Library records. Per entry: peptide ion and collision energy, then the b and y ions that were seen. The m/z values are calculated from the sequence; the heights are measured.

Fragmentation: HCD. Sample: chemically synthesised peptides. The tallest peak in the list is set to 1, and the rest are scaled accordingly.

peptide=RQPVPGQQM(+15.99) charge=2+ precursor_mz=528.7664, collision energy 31
1. mz=166.053 int=0.180 y1
2. mz=285.167 int=0.100 b2
3. mz=294.112 int=0.100 y2
4. mz=382.220 int=0.030 b3
5. mz=446.243 int=0.030 b8(2+)
6. mz=479.192 int=0.020 y4
7. mz=481.288 int=1.000 b4
8. mz=576.245 int=0.570 y5
9. mz=578.341 int=0.020 b5
10. mz=635.362 int=0.080 b6
11. mz=763.421 int=0.320 b7
12. mz=772.366 int=0.020 y7
13. mz=891.480 int=0.160 b8

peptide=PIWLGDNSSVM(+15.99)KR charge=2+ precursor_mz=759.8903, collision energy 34
1. mz=175.119 int=0.208 y1
2. mz=211.144 int=1.000 b2
3. mz=303.214 int=0.073 y2
4. mz=397.223 int=0.885 b3
5. mz=419.216 int=0.021 y7(2+)
6. mz=450.249 int=0.052 y3
7. mz=476.729 int=0.010 y8(2+)
8. mz=505.240 int=0.125 y9(2+)
9. mz=510.307 int=0.208 b4
10. mz=549.318 int=0.031 y4
11. mz=561.782 int=0.146 y10(2+)
12. mz=567.329 int=0.031 b5
13. mz=636.350 int=0.083 y5
14. mz=654.822 int=0.323 y11(2+)
15. mz=682.356 int=0.042 b6
16. mz=711.364 int=0.052 y12(2+)
17. mz=723.382 int=0.104 y6
18. mz=837.425 int=0.219 y7
19. mz=952.452 int=0.115 y8
20. mz=1009.473 int=0.885 y9
21. mz=1122.557 int=0.406 y10
22. mz=1308.636 int=0.271 y11
23. mz=1421.721 int=0.021 y12

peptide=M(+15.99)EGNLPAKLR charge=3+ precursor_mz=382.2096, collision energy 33
1. mz=175.119 int=0.210 y1
2. mz=208.653 int=0.030 y3(2+)
3. mz=244.171 int=0.080 y4(2+)
4. mz=277.085 int=0.030 b2
5. mz=288.203 int=0.260 y2
6. mz=292.698 int=0.620 y5(2+)
7. mz=334.107 int=0.010 b3
8. mz=349.240 int=0.060 y6(2+)
9. mz=416.298 int=0.320 y3
10. mz=434.772 int=0.080 y8(2+)
11. mz=448.150 int=0.050 b4
12. mz=487.335 int=0.530 y4
13. mz=499.293 int=0.020 y9(2+)
14. mz=561.234 int=0.020 b5
15. mz=584.388 int=1.000 y5
16. mz=697.472 int=0.040 y6

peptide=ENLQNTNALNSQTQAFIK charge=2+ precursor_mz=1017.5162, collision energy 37
1. mz=147.113 int=0.320 y1
2. mz=244.093 int=1.000 b2
3. mz=260.197 int=0.280 y2
4. mz=357.177 int=0.220 b3
5. mz=407.265 int=0.340 y3
6. mz=478.302 int=0.390 y4
7. mz=485.235 int=0.020 b4
8. mz=606.361 int=0.150 y5
9. mz=707.409 int=0.320 y6
10. mz=835.467 int=0.070 y7
11. mz=922.499 int=0.240 y8
12. mz=1036.542 int=0.320 y9
13. mz=1149.626 int=0.170 y10
14. mz=1220.663 int=0.070 y11
15. mz=1334.706 int=0.070 y12
16. mz=1435.754 int=0.030 y13
17. mz=1549.797 int=0.020 y14

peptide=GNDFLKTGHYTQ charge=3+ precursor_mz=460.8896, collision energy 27
1. mz=147.076 int=1.000 y1
2. mz=172.072 int=0.030 b2
3. mz=248.124 int=0.020 y2
4. mz=287.099 int=0.010 b3
5. mz=417.709 int=0.010 y7(2+)
6. mz=474.251 int=0.020 y8(2+)
7. mz=547.785 int=0.020 y9(2+)
8. mz=605.299 int=0.050 y10(2+)
9. mz=617.796 int=0.020 b11(2+)
10. mz=706.315 int=0.020 y6
11. mz=834.410 int=0.020 y7